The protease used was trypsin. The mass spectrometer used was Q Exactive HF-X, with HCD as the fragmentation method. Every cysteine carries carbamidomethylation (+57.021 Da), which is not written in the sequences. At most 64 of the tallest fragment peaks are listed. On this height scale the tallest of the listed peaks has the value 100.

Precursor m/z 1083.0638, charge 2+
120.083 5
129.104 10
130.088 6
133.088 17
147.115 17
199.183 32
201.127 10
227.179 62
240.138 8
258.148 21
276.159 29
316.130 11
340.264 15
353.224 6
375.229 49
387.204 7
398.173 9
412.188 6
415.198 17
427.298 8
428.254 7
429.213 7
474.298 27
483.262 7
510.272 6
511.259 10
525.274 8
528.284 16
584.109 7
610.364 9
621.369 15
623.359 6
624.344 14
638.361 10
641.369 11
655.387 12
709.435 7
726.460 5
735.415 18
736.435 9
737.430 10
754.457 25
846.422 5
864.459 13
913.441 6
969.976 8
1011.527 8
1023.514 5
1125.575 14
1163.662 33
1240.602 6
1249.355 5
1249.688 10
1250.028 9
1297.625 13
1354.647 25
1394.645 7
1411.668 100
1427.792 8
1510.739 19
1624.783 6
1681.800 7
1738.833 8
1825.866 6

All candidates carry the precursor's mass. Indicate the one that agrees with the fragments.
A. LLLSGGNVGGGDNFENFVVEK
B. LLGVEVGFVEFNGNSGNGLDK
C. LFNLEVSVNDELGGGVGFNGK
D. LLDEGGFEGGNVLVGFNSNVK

The answer is A, LLLSGGNVGGGDNFENFVVEK. Counting the matched b and y ions gives 24 for A, 4 for B, 1 for C and 5 for D.

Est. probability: 0.99
Assigned peaks: 147.12 = y1 +K, 276.16 = y2 +E, 375.23 = y3 +V, 474.30 = y4 +V, 621.37 = y5 +F, 735.42 = y6 +N, 864.46 = y7 +E, 1011.53 = y8 +F, 1125.58 = y9 +N, 1240.60 = y10 +D, 1297.63 = y11 +G, 1354.65 = y12 +G, 1411.67 = y13 +G, 1510.74 = y14 +V, 1624.78 = y15 +N, 1681.80 = y16 +G, 1738.83 = y17 +G, 1825.87 = y18 +S, 913.44 = y18^2, 969.98 = y19^2 +L, 227.18 = b2 +LL, 340.26 = b3 +L, 427.30 = b4 +S, 655.39 = b7 +GGN, 754.46 = b8 +V, 129.10 = y1-18, 130.09 = y1-17, 258.15 = y2-18, 1394.65 = y13-17, 638.36 = b7-17, 737.43 = b8-17, 199.18 = a2, 726.46 = a8, 201.13 = int. LS, 316.13 = int. SGGN, 120.08 = imm F